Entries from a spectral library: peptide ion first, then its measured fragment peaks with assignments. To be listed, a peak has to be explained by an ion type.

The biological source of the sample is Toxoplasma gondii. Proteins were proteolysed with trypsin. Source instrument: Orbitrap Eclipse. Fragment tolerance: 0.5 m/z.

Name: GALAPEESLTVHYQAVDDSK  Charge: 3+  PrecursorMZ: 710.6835
110.0 : 24 <Imm-H>
129.1 : 12 <b2>
147.1 : 13 <y1>
234.2 : 24 <y2>
242.2 : 69 <b3>
313.2 : 21 <b4>
349.2 : 11 <y3>
606.9 : 65 <y16^3+>
732.0 : 14 <y13^2+>
796.7 : 31 <y14^2+>
861.2 : 19 <y15^2+>
868.5 : 26 <b9>
869.5 : 19 <b9 isotope>
909.8 : 100 <y16^2+>
925.6 : 20 <y8>
945.3 : 30 <y17^2+>
1062.6 : 23 <y9>
1063.5 : 15 <y9 isotope>
Posterior probability: 0.99